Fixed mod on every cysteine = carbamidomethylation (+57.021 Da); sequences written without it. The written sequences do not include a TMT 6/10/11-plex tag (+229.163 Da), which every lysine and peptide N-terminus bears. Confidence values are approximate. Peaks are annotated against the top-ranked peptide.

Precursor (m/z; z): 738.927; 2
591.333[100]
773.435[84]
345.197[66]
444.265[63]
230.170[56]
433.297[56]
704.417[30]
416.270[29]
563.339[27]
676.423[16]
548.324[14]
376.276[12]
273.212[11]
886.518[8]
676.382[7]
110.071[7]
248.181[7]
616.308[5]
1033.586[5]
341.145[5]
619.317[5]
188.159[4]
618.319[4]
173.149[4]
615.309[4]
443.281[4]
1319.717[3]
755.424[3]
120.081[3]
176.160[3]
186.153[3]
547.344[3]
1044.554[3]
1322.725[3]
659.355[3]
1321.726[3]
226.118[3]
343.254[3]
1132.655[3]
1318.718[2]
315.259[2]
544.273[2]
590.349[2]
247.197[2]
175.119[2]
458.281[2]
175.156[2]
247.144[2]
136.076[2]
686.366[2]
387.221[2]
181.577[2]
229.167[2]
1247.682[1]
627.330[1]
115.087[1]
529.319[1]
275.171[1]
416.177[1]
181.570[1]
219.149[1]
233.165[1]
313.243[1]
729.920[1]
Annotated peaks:
ion	m/z
Imm-F	120.08
int. VF-CO	219.15
int. PQ	226.12
cleaved tag	230.17
int. VF	247.14
int. PQD	341.15
b1	345.20
y1	376.28
y5^2	387.22
a2	416.27
y2	433.30
b2	444.27
y3	548.32
a3	563.34
b3	591.33
y4-NH3	659.36
y4	676.38
a4	676.42
b4	704.42
p-H2O^2	729.92
y5-H2O	755.42
y5	773.44
y6	886.52
y7	1033.59
b7	1044.55
y8	1132.66
Proposed sequence: DVFIPQDGK
Confidence: very strong, 99%
Modified residues: only the fixed ones | Elemental formula: C62[13C]8H111N13[15N]2O19 | Monoisotopic mass: 1475.8390 Da | Matched intensity: 84% | Bond coverage: 8 of 8 | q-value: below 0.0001 | Protein match: Cysteine--tRNA ligase, cytoplasmic (Cars1, Q9ER72) | Location: 123-131 | Protein's organism: Mus musculus | Neutral mass: 1475.839 Da | Order taken from the database: none

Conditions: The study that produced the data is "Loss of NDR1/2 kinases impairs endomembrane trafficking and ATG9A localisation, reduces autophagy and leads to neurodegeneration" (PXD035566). Sampled organism(s): Mus musculus. Hippocampus lysis, trypsin digestion, TMT 10-plex labelling, pooling, C18 cleanup, sequential TiO2/Fe-NTA phosphoenrichment (flow-through for total proteome), high-pH reversed-phase fractionation; DDA on Orbitrap Eclipse with HCD MS2 or SPS MS3. Sample conditions: strain: C57BL/6J background; material: hippocampus; time: postnatal day 20; extract: total proteome (phospho-enrichment flow-through), high-pH reversed-phase fraction; tmt mix: 5 control and 5 Ndr1/2 double knockout hippocampi; fraction: high-pH fraction 4. For digestion, trypsin was used. The spectra come from Orbitrap Eclipse, and fragmentation was by HCD.